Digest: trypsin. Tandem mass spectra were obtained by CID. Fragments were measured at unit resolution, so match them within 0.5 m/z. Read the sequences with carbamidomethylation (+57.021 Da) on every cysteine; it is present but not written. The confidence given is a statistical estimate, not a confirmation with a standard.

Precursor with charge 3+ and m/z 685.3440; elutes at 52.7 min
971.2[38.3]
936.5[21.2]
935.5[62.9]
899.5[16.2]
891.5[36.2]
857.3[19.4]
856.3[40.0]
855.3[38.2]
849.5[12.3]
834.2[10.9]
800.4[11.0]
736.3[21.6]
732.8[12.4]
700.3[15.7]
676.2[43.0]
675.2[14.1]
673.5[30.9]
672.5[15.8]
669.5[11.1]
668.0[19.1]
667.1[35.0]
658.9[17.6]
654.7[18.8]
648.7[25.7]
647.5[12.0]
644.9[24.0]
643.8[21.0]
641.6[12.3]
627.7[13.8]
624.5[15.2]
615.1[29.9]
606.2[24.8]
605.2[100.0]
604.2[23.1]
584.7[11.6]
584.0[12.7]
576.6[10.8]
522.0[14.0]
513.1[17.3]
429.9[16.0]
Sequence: IAATNLAGIGQ(+0.98)PSDPSEHFK
Assignment confidence: 0.85
PTMs: deamidation on Q11; Formula: C90H140N24O31; Mass error: -0.7 ppm; Backbone bonds with an ion: 5 of 19
Peak annotations:
971.2[38.3] y19²⁺
936.5[21.2] ?
935.5[62.9] y18²⁺
899.5[16.2] ?
891.5[36.2] ?
857.3[19.4] ?
856.3[40.0] ?
855.3[38.2] ?
849.5[12.3] y16²⁺
834.2[10.9] ?
800.4[11.0] ?
736.3[21.6] y14²⁺
732.8[12.4] ?
700.3[15.7] y13²⁺
676.2[43.0] ?
675.2[14.1] ?
673.5[30.9] ?
672.5[15.8] ?
669.5[11.1] ?
668.0[19.1] ?
667.1[35.0] ?
658.9[17.6] ?
654.7[18.8] ?
648.7[25.7] ?
647.5[12.0] ?
644.9[24.0] ?
643.8[21.0] ?
641.6[12.3] ?
627.7[13.8] ?
624.5[15.2] ?
615.1[29.9] ?
606.2[24.8] ?
605.2[100.0] ?
604.2[23.1] ?
584.7[11.6] ?
584.0[12.7] ?
576.6[10.8] ?
522.0[14.0] ?
513.1[17.3] ?
429.9[16.0] ?